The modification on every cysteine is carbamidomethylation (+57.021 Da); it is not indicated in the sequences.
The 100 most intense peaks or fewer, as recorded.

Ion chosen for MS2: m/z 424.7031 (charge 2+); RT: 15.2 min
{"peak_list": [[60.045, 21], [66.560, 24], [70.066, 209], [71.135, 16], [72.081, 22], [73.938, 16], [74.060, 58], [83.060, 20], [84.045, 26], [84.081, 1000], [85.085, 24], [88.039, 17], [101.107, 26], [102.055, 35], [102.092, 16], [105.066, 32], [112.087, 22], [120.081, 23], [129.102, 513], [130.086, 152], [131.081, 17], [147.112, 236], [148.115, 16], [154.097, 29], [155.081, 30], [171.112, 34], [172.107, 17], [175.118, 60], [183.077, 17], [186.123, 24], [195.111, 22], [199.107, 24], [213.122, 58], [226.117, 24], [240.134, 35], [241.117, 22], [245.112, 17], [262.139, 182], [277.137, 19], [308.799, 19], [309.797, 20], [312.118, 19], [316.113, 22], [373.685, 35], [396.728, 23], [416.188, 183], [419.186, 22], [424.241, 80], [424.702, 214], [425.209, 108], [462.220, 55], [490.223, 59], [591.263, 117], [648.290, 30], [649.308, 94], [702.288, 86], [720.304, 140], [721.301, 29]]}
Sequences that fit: {"KEEAEDK": 0.99}
Mods: none | Calculated monoisotopic mass: 847.3923 Da | Precursor error: -0.8 ppm | Observed mass: 847.392 Da | Residues the ladder does not order: A4-E5
Labelled peaks:
| m/z | ion |
|---|---|
| 84.045 | imm E-H2O |
| 84.081 | imm K-NH3 |
| 85.085 | imm K-NH3 M+1 |
| 88.039 | imm D |
| 101.107 | a1 |
| 102.055 | imm E |
| 129.102 | y1-H2O |
| 130.086 | y1-NH3 |
| 147.112 | y1 |
| 148.115 | y1 M+1 |
| 240.134 | b2-H2O |
| 241.117 | b2-NH3 |
| 245.112 | y2-NH3 |
| 262.139 | y2 |
| 316.113 | internal AED |
| 416.188 | p-NH3(2+) |
| 424.702 | p(2+) |
| 462.220 | y4 |
| 591.263 | y5 |
| 702.288 | b6 |
| 720.304 | y6 |
| 721.301 | y6 M+1 |

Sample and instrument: Organisms in this study: Macaca mulatta and Rattus norvegicus. Recorded for this sample: material: dorsolateral prefrontal cortex; time: 28.6 years of age; age group: aged; extract: heat-stable fraction, total lysate (unenriched). The proteins had been digested by trypsin. Analysis was carried out on Q Exactive.